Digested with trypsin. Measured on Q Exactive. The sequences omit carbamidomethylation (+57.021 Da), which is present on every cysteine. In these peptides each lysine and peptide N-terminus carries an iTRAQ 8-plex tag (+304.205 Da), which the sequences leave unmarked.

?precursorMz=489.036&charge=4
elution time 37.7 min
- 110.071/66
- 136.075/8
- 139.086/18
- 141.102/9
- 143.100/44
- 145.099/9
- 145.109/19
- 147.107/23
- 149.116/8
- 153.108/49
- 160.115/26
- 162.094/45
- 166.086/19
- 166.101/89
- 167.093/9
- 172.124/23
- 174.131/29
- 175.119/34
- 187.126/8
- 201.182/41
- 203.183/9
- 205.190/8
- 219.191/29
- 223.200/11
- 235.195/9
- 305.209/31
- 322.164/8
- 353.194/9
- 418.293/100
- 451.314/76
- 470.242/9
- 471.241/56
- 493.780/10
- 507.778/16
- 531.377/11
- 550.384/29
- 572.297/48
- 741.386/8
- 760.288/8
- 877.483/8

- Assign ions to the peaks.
  y1 +K = 451.314 | y2 +V = 550.384 | b1 +L = 418.293 | b2 +I = 531.377 | b6 = 877.483 | b7^2+ +H = 507.778 | b8^2+ +E = 572.297 | immonium H = 110.071 | cleaved tag = 305.209

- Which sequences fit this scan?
  LISSDGHEFIVK
Match confidence: 0.99
Competing matches: nothing close

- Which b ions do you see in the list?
  b1, b2, b6, b7 and b8.

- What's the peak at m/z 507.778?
  The peak at m/z 507.778 belongs to b7^2+, i.e. the first 7 residues (LISSDGH), charge 2+.

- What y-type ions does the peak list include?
  y1 and y2.